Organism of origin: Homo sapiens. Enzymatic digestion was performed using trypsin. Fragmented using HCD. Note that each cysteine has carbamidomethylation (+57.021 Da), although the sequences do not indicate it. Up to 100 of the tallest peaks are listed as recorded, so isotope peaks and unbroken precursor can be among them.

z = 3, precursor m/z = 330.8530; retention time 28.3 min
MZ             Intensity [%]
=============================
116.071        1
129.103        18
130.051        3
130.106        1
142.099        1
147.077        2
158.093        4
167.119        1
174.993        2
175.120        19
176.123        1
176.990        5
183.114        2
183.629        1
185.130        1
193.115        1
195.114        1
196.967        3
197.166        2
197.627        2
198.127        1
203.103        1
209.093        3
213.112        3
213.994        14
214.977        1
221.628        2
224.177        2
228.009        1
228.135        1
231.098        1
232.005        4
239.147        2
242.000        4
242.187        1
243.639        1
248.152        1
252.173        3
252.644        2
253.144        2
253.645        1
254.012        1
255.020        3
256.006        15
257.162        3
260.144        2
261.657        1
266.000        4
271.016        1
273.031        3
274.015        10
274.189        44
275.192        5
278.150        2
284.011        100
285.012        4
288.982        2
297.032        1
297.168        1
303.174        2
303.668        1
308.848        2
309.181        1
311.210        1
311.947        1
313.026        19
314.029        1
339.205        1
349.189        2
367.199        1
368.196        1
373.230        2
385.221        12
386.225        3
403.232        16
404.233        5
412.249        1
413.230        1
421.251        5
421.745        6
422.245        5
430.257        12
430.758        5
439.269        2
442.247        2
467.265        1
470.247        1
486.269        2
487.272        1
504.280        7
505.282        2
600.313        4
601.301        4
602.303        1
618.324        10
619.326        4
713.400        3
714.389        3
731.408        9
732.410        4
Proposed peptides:
- MKLNTEVR (0.98)
Mods: none
Calculated monoisotopic mass: 989.5328 Da
Intensity explained: 41%
Bond coverage: 7 of 7
Explained peaks: {"274.189": "y(2)", "175.120": "y(1)", "403.232": "y(3)", "430.257": "y(7)^2", "385.221": "y(3)-H2O", "618.324": "y(5)", "731.408": "y(6)", "504.280": "y(4)", "421.745": "y(7)-NH3^2", "404.233": "y(3) 13C", "275.192": "y(2) 13C", "421.251": "y(7)-H2O^2", "422.245": "y(7)-NH3^2 13C", "430.758": "y(7)^2 13C", "600.313": "y(5)-H2O", "601.301": "y(5)-NH3", "732.410": "y(6) 13C", "158.093": "y(1)-NH3", "619.326": "y(5) 13C", "257.162": "y(2)-NH3", "714.389": "y(6)-NH3", "386.225": "y(3)-H2O 13C", "713.400": "y(6)-H2O", "373.230": "b(3)", "260.144": "b(2)", "505.282": "y(4) 13C", "486.269": "y(4)-H2O", "252.644": "y(4)^2", "243.639": "y(4)-H2O^2", "470.247": "b(4)-NH3", "176.123": "y(1) 13C", "602.303": "y(5)-NH3 13C", "193.115": "y(3)-H2O^2"}